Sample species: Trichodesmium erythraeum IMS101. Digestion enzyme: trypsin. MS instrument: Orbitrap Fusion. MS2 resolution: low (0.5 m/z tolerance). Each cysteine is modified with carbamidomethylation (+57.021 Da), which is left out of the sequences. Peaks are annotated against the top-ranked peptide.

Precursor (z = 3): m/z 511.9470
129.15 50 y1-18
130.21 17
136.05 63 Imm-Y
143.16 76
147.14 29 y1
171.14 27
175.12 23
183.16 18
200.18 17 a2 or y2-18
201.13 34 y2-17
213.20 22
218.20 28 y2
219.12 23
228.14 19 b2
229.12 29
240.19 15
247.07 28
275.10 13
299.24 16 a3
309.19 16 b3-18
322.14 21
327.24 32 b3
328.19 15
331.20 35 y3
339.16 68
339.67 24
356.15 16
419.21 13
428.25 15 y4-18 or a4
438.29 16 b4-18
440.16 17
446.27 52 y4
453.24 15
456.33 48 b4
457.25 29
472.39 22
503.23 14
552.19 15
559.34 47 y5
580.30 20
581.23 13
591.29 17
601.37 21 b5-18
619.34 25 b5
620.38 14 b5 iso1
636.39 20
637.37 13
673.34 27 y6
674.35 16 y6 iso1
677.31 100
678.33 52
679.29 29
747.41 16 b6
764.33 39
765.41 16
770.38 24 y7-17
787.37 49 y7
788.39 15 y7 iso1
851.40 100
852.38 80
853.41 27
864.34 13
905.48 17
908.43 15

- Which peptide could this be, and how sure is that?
  KVVEYQNNLDIAK
Reliability: 99%

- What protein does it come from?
  Uncharacterized protein (Tery_0213, Q119X2), residues 298 to 310.

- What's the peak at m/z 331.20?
  The peak at m/z 331.20 is y3: the last 3 residues (IAK), charge 1+.

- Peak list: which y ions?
  y1, y2, y3, y4, y5, y6 and y7.

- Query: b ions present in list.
  b2, b3, b4, b5 and b6.